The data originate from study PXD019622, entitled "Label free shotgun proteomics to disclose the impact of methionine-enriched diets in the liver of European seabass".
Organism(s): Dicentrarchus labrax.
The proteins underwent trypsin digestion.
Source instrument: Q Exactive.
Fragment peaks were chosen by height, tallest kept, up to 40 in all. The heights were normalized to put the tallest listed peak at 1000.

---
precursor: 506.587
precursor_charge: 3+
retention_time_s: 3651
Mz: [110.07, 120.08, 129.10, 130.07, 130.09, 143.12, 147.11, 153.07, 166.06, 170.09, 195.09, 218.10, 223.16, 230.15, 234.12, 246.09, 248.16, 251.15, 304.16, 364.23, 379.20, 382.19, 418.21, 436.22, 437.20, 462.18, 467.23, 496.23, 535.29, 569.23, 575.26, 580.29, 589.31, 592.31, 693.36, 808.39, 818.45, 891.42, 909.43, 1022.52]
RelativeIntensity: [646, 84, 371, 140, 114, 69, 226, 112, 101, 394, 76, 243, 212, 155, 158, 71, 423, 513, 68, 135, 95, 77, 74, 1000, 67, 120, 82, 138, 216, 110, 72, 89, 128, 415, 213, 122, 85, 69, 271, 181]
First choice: NMLHITDTGVGMTK
Certainty: almost certain, 99%
Molecular formula: C63H108N18O21S2 | Theoretical neutral mass: 1516.7378 Da | Bonds covered: 12 of 13 | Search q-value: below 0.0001 | Precursor neutral mass: 1516.739 Da | Residues the ladder does not order: N1-M2
Peak annotations: 110.07 -> immonium H, 129.10 -> y1-H2O, 130.09 -> y1-NH3, 147.11 -> y1, 218.10 -> a2, 223.16 -> internal LH-CO, 230.15 -> y2-H2O, 246.09 -> b2, 248.16 -> y2, 251.15 -> internal LH, 364.23 -> internal LHI, 379.20 -> y3, 382.19 -> internal MLH, 418.21 -> y4-H2O, 436.22 -> y4, 467.23 -> internal HITD, 496.23 -> b4, 535.29 -> y5, 580.29 -> y11^2, 592.31 -> y6, 693.36 -> y7, 808.39 -> y8, 891.42 -> y9-H2O, 909.43 -> y9, 1022.52 -> y10